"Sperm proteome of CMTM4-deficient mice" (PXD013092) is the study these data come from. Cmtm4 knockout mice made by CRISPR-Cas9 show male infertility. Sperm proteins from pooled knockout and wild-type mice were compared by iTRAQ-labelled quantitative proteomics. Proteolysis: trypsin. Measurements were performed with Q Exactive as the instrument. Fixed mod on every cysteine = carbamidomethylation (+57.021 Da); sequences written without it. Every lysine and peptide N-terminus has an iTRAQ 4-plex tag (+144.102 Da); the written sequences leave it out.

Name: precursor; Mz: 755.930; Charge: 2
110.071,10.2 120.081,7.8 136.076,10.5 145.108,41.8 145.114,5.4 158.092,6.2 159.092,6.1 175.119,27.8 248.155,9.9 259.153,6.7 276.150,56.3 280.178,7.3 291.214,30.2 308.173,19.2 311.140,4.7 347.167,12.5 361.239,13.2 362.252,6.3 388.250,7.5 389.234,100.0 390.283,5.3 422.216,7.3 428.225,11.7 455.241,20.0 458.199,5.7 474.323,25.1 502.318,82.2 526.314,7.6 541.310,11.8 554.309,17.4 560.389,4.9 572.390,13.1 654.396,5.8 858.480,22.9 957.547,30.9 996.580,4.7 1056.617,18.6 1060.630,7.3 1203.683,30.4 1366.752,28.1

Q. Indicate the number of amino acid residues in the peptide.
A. 11 residues in total.

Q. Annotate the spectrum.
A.
- tag ion, 145.108
- y8, 957.547
- y10, 1203.683
- y1, 175.119
- y7, 858.480
- b2, 455.241
- b1, 308.173
- y9, 1056.617
- b3, 554.309
- imm Y, 136.076
- imm F, 120.081
- a3, 526.314
- a1, 280.178
- y1-NH3, 158.092
- internal-TNNQ, 458.199

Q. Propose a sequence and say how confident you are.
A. YFVVTNNQLLR
Reliability: 0.99

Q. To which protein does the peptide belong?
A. Protein mono-ADP-ribosyltransferase PARP16 (Parp16, Q7TMM8), residues 254 to 264.

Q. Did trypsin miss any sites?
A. Zero missed sites.

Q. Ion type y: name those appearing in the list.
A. y1, y7, y8, y9 and y10.

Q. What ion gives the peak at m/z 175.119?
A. The peak at m/z 175.119 belongs to y1, i.e. the last residue (R), charge 1+.